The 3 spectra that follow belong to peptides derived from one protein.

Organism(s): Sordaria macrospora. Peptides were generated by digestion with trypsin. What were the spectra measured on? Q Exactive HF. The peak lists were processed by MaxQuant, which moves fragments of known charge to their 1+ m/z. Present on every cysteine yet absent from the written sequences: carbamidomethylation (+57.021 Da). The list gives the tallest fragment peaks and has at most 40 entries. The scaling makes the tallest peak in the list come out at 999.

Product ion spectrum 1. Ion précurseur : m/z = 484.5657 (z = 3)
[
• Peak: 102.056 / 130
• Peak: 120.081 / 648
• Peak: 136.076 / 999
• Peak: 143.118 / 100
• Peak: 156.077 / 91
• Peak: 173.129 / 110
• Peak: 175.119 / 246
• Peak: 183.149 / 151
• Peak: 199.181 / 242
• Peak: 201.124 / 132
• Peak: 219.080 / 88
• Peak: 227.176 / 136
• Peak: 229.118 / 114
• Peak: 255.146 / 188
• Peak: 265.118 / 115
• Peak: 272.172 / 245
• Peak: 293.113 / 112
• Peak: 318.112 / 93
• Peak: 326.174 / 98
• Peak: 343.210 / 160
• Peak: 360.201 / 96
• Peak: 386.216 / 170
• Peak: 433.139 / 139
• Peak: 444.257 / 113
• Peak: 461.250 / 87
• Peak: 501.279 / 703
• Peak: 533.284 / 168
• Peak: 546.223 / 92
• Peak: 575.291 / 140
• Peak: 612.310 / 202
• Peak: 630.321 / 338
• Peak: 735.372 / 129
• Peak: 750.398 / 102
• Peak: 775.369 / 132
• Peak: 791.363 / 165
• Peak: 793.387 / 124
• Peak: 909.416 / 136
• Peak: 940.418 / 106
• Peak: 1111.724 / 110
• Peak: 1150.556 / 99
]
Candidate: IDMEGIYEGTAPR (99%)
Peak assignments:
- 175.119: y1
- 272.172: y2
- 343.210: y3
- 444.257: y4
- 501.279: y5
- 630.321: y6
- 793.387: y7
- 229.118: b2
- 546.223: b5
- 255.146: y2-17
- 612.310: y6-18
- 775.369: y7-18
- 201.124: a2
- 265.118: internal YE-28
- 293.113: internal YE
- 318.112: internal MEG
- 433.139: internal DMEG
- 102.056: imm E
- 136.076: imm Y

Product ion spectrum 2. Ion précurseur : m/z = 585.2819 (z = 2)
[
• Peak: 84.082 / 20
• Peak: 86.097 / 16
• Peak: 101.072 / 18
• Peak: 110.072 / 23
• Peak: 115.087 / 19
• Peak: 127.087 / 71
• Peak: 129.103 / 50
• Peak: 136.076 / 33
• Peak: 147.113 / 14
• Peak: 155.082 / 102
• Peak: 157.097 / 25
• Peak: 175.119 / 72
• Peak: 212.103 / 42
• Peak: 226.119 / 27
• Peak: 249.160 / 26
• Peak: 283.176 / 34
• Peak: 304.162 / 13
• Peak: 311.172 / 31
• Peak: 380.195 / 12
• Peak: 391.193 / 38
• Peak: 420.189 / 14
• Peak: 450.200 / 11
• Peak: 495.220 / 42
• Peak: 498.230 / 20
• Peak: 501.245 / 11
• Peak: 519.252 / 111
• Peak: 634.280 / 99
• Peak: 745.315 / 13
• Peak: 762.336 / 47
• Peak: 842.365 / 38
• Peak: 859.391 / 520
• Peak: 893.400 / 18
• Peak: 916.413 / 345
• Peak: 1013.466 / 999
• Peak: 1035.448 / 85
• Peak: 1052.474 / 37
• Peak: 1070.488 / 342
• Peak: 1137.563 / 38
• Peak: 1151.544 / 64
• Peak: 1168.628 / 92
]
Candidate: VGPGPQDQSER (99%)
Peak assignments:
- 175.119: y1
- 304.162: y2
- 391.193: y3
- 519.252: y4
- 634.280: y5
- 762.336: y6
- 859.391: y7
- 916.413: y8
- 1013.466: y9
- 1070.488: y10
- 157.097: b2
- 311.172: b4
- 501.245: y4-18
- 745.315: y6-17
- 842.365: y7-17
- 450.200: y8-17^2+
- 498.230: y9-18^2+
- 1052.474: y10-18
- 129.103: a2
- 283.176: a4
- 127.087: internal GP-28
- 155.082: internal GP
- 212.103: internal GPG
- 226.119: internal PQ
- 380.195: internal PGPQ
- 495.220: internal PGPQD
- 101.072: imm Q

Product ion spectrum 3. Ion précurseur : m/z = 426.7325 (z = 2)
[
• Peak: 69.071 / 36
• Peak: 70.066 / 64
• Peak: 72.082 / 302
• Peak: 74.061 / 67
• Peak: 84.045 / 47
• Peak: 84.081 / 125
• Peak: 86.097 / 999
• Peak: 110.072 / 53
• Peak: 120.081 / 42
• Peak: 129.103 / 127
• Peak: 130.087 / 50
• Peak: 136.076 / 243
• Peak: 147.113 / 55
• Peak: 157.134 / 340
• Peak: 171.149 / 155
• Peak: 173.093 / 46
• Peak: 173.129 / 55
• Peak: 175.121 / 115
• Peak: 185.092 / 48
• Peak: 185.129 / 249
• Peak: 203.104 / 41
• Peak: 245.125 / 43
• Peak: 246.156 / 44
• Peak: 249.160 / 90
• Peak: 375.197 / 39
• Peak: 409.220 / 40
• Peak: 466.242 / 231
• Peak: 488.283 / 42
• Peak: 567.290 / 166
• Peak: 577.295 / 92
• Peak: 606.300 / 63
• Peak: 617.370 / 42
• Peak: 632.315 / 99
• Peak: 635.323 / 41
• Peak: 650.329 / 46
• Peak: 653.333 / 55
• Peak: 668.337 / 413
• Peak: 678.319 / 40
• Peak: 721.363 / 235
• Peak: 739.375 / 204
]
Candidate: IATTGFSR (99%)
Peak assignments:
- 175.121: y1
- 409.220: y3
- 466.242: y4
- 567.290: y5
- 668.337: y6
- 739.375: y7
- 185.129: b2
- 245.125: y2-17
- 650.329: y6-18
- 721.363: y7-18
- 157.134: a2
- 173.093: internal AT
- 185.092: internal TT-18
- 203.104: internal TT
- 74.061: imm T
- 86.097: imm L/I
- 120.081: imm F

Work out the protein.
Coronin (SMACR_02227, A0A8S8ZN49).

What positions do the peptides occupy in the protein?
IATTGFSR (237-244), IDMEGIYEGTAPR (392-404), VGPGPQDQSER (591-601).

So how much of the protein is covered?
They cover 32 of 614 residues (5%).